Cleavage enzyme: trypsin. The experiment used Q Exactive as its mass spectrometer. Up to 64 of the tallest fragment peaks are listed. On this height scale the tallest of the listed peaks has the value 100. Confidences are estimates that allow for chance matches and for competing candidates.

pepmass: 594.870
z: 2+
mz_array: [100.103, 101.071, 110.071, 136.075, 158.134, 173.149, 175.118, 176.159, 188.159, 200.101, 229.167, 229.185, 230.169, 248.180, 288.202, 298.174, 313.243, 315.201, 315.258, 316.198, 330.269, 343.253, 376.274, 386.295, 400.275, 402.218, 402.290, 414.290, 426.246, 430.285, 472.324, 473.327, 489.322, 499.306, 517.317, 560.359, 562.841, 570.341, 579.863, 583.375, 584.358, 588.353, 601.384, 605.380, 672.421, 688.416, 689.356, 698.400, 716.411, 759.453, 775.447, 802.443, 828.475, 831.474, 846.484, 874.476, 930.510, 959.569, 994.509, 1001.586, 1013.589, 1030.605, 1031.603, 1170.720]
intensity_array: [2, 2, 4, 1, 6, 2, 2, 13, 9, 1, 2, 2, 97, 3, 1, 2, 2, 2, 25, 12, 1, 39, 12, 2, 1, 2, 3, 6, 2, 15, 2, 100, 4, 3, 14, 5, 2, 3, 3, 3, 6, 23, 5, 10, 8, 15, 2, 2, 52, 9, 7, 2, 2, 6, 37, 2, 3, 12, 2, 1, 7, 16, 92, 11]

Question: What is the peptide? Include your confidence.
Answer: (tmt)-LSSAQPK(tmt)
Conf.: almost certain, 99%
Alternative assignments: -

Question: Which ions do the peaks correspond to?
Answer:
y1: 376.274
y2: 473.327
y3: 601.384
y4: 672.421
y5: 759.453
y6: 846.484
b1: 343.253
b2: 430.285
b3: 517.317
b4: 588.353
b5: 716.411
y3-H2O: 583.375
y3-NH3: 584.358
y6-H2O: 828.475
b3-H2O: 499.306
b4-H2O: 570.341
b5-H2O: 698.400
a1: 315.258
a2: 402.290
a3: 489.322
a4: 560.359
a5: 688.416
AQ internal: 200.101
imm. Q: 101.071
tag ion: 230.169

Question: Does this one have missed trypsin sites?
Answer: No missed cleavages.

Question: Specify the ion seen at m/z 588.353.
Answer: The peak at m/z 588.353 is assigned to b4, which represents the first 4 residues (LSSA), charge 1+.

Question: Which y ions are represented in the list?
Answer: y1, y2, y3, y4, y5 and y6.